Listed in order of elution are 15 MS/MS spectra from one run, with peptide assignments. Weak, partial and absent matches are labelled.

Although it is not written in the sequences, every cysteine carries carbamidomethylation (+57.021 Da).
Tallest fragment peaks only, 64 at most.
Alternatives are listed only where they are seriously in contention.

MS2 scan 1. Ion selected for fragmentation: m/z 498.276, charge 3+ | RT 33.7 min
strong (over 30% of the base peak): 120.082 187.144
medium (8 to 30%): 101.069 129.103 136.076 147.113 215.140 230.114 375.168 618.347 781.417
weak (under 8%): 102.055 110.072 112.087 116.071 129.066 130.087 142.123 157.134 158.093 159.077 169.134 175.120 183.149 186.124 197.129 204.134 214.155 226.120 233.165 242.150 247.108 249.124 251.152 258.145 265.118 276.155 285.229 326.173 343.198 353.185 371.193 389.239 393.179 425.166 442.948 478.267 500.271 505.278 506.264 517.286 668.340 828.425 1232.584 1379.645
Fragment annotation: nothing assigned
Candidate peptides: no confident match

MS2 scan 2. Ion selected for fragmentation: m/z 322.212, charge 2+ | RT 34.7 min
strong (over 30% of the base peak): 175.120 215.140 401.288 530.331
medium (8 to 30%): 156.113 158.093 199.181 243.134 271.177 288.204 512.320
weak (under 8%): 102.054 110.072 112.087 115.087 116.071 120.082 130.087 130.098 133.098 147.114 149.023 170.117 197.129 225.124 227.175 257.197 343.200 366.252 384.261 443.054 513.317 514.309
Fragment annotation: nothing assigned
Candidate peptides: unassigned

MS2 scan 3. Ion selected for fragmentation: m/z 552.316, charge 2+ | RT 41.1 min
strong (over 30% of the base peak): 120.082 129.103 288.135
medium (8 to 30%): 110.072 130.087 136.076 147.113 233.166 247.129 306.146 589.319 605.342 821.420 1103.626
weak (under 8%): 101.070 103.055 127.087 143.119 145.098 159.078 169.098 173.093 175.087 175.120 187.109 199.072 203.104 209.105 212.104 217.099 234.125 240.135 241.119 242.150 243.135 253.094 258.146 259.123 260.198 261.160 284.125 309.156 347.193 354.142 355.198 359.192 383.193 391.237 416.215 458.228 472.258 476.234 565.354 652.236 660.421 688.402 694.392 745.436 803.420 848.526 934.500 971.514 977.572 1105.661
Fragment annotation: imm(F) = 120.082 | y1-H2O = 129.103 | y1-NH3 = 130.087 | y1 = 147.113 | y3 = 359.192 | y4 = 416.215 | b7 = 745.436 | parent = 1103.626
Candidate peptides:
- RGLTIFGPDK, low, 50%
- something else, low, 50%
Probably mixed in: NFTDHAPADVIEAEK (3+, m/z 552.94): y3 = 347.193 | y4 = 476.234 | y5 = 589.319 | y7 = 803.420

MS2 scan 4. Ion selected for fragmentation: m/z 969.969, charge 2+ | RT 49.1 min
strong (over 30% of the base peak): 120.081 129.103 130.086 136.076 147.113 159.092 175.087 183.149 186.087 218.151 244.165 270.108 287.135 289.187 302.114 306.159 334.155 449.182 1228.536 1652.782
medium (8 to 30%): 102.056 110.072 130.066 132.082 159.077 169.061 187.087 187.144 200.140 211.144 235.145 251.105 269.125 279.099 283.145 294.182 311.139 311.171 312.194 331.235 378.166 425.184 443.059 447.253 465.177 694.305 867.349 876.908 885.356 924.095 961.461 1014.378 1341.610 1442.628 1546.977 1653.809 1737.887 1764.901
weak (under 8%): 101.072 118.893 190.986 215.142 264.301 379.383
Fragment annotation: nothing assigned
Candidate peptides: unidentified

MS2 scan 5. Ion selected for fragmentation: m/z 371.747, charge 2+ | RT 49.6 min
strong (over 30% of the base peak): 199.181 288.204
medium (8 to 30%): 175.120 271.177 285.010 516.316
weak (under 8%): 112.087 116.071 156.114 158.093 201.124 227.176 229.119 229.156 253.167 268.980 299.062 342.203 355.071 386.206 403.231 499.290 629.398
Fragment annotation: a2 = 199.181 | y2-NH3 = 201.124 | b2 = 227.176 | y3-H2O = 271.177 | y4-NH3 = 386.206 | y4 = 403.231 | y5-NH3 = 499.290 | y5 = 516.316 | y6 = 629.398
Candidate peptides:
- LLINAAK, low, 40%
- LLLNAAK, low, 40%
- something else, very low, 20%

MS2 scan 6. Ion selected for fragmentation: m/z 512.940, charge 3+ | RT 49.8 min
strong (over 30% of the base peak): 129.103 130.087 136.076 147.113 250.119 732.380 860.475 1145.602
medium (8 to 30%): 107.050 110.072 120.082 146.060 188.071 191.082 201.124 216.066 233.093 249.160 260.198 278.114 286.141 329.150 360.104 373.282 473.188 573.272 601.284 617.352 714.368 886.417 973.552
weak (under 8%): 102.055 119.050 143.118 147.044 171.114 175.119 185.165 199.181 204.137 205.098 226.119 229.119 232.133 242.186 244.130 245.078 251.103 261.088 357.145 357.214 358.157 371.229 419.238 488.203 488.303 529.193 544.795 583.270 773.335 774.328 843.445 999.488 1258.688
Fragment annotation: nothing assigned
Candidate peptides: not identified
Seems to contain ions of: NYIGDIKDEDLLK (3+, m/z 512.61): y1 = 147.113 | y2 = 260.198 | b2 = 278.114 | y3 = 373.282 | y5 = 617.352 | y6 = 732.380 | y7 = 860.475 | y8 = 973.552 | y10 = 1145.602 | y11 = 1258.688

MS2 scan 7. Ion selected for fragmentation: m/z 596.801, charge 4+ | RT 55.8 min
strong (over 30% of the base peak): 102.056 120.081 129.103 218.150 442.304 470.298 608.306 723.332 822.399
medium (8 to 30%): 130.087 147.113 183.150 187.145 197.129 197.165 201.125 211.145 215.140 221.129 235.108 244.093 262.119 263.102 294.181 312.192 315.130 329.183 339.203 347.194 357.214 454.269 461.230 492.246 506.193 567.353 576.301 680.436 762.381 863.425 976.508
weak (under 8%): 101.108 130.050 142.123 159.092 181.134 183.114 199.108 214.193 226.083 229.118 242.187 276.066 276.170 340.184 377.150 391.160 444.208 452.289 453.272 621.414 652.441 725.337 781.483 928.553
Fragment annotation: nothing assigned
Candidate peptides: unidentified
Seems to contain ions of: KLDIPLTFKDCTEVDFNEAK (4+, m/z 596.55): y1 = 147.113 | y2 = 218.150 | b2 = 242.187 | y3 = 347.194 | b3 = 357.214 | b4 = 470.298 | b5 = 567.353 | y5 = 608.306 | b6 = 680.436 | y6 = 723.332 | b7 = 781.483 | y7 = 822.399 | b8 = 928.553

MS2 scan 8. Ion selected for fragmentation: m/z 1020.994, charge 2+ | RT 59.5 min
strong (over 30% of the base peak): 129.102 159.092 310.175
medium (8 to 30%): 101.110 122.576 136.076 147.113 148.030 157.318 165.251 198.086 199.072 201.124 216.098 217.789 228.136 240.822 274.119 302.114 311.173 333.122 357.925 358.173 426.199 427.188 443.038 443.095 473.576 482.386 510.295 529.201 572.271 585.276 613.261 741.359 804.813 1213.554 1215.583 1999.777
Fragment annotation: y1-H2O = 129.102 | imm(Y) = 136.076 | y1 = 147.113 | imm(W) = 159.092 | b2-H2O = 198.086 | b2-NH3 = 199.072 | internal SL = 201.124 | b2 = 216.098 | internal DW-CO = 274.119 | internal DW = 302.114 | y2 = 310.175 | b3-H2O = 311.173 | internal CAT = 333.122 | internal VSGN = 358.173 | b4-H2O = 426.199 | b4-NH3 = 427.188 | y4 = 510.295 | b5-NH3 = 613.261 | y6 = 741.359 | y11 = 1213.554
Candidate peptides:
- QSLDWVVSGNVDCATVYK, high, 90%

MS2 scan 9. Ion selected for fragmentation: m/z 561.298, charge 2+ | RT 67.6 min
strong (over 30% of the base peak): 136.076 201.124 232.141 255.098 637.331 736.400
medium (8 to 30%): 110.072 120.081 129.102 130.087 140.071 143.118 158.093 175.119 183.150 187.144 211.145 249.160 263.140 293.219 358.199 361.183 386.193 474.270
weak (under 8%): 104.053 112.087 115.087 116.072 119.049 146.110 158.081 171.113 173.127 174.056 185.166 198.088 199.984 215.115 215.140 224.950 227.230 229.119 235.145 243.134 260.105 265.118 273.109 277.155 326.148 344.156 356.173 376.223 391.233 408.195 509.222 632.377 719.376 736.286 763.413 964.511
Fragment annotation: nothing assigned
Candidate peptides: none found

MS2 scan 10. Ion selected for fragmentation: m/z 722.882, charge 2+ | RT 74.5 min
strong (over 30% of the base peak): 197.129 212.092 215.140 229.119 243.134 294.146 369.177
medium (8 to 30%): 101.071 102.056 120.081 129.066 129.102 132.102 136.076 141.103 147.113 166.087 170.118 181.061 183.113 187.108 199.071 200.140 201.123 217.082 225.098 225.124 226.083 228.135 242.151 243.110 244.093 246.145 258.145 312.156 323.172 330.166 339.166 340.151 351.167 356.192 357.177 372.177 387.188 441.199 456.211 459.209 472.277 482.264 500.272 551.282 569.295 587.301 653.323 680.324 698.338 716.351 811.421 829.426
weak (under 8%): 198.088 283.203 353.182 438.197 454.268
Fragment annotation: imm(Q) = 101.071 | imm(E) = 102.056 | y1-H2O = 129.102 | y1 = 147.113 | b2-H2O = 199.071 | b2 = 217.082 | b3-H2O = 312.156 | b3 = 330.166 | b4-H2O = 441.199 | b4 = 459.209
Candidate peptides:
- TDLEIQIEELNK, low, 55%
- something else, low, 45%

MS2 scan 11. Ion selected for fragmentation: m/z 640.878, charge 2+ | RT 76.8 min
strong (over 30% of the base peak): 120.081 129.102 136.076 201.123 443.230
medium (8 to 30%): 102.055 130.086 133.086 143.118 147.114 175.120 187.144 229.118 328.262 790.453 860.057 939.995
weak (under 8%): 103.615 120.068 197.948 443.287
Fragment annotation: nothing assigned
Candidate peptides: not identified

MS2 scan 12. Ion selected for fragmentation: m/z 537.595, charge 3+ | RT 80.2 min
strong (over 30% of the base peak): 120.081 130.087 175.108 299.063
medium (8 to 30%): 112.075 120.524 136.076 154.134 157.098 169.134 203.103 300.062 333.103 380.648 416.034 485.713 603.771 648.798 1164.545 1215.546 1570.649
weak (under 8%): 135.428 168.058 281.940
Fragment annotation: nothing assigned
Candidate peptides: not identified

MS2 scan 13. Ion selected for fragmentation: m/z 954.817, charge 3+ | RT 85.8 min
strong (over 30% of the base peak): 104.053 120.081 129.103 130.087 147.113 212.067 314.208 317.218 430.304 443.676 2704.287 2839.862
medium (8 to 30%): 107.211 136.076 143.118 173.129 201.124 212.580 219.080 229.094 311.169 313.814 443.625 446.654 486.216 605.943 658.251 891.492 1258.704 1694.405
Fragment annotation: nothing assigned
Candidate peptides: none found

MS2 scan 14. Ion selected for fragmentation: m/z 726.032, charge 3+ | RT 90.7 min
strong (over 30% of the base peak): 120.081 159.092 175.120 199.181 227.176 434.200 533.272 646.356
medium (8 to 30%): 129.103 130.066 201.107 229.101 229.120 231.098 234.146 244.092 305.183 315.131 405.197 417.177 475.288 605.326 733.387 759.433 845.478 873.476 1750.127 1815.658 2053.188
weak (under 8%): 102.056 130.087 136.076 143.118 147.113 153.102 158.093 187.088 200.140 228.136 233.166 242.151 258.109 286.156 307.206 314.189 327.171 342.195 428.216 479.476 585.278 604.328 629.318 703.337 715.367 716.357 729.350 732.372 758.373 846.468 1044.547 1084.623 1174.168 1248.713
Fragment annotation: nothing assigned
Candidate peptides: unidentified
Seems to contain ions of: TEWVELVDSGWNILVGSDR (3+, m/z 725.70): y1 = 175.120 | b2 = 231.098 | b3 = 417.177 | y4 = 434.200 | y5 = 533.272 | y6 = 646.356 | b6 = 758.373 | y7 = 759.433 | y8 = 873.476

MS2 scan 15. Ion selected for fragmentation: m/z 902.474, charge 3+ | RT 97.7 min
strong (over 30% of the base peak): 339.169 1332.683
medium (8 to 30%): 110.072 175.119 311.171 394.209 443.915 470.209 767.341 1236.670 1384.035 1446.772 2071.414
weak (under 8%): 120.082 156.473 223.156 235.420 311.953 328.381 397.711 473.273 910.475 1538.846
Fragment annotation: imm(H) = 110.072 | imm(F) = 120.082 | y1 = 175.119 | a3 = 311.171 | b3 = 339.169 | b4 = 470.209 | y12 = 1332.683
Candidate peptides:
- [Gln->pyro-Glu]-QNLMVALEQLHLPETAAFLEEVAR, low, 60%
- something else, low, 40%

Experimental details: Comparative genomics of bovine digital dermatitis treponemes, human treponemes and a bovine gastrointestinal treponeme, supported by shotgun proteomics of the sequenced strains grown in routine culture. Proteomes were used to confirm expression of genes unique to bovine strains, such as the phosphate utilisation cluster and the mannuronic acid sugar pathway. The sample: material: cell pellet. Proteolysis: trypsin. For these measurements the instrument was Q Exactive.